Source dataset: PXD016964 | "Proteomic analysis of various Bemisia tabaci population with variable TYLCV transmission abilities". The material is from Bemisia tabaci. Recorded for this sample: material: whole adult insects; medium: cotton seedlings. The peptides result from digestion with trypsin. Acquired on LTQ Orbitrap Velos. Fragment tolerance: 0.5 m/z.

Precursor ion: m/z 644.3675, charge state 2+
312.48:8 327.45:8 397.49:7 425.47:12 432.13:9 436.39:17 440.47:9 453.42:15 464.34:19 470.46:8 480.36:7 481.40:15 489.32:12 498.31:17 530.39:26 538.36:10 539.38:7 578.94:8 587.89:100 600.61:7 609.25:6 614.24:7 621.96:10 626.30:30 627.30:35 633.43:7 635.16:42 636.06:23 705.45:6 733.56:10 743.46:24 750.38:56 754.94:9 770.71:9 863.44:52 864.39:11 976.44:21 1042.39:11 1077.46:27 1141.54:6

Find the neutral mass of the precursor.
By the relation M = (m/z − 1.00728) × 2, M is 1286.720 Da.

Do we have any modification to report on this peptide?
No modification to report.

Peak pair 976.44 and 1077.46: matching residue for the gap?
Observed 101.02, residue mass 101.05, matched to threonine (T).

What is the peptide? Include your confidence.
LPTLLNFGGEVK
Probability correct: 0.99

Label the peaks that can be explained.
432.13 -> y4, 489.32 -> y5, 750.38 -> y7, 863.44 -> y8, 976.44 -> y9, 1077.46 -> y10, 587.89 -> y11++, 538.36 -> b5, 1042.39 -> b10, 1141.54 -> b11, 530.39 -> y10-H2O++, 578.94 -> y11-H2O++, 635.16 -> p-H2O++, 864.39 -> y8 isotope

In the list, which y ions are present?
y4, y5, y7, y8, y9, y10 and y11.

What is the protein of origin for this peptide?
Vitellogenin (BEMITA_LOCUS6365, A0A9P0F443), residues 1178 to 1189 (other genes whose proteins hold it: 1).

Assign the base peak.
m/z 587.89 is due to y11++, that is, the last 11 residues (PTLLNFGGEVK), charge 2+.